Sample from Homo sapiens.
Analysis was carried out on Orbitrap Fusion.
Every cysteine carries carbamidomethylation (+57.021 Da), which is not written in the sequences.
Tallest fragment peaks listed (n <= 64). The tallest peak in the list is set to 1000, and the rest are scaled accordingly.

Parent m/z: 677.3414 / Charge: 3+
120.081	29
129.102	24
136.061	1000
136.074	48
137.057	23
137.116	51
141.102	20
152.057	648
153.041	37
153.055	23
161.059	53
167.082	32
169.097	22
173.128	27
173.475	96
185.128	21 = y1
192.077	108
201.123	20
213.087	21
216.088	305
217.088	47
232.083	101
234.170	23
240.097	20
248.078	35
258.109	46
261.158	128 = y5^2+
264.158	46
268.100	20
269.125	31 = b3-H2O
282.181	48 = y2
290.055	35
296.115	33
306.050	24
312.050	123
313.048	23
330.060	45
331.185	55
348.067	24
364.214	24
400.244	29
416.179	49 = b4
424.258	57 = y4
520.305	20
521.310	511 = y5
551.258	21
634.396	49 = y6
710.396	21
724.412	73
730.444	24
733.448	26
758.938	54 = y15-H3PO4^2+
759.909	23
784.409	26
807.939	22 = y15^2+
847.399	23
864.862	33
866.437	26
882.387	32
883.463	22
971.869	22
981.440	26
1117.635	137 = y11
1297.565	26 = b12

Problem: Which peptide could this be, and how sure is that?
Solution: {"ASQEPS[Phospho]PK[Label:13C(6)15N(2)]PGTEVIPAAPR[Label:13C(6)15N(4)]": 0.98}

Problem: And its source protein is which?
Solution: FLYWCH family member 2 (FLYWCH2, Q96CP2), residues 16 to 34.

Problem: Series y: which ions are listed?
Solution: y1, y2, y4, y5, y6, y11 and y15.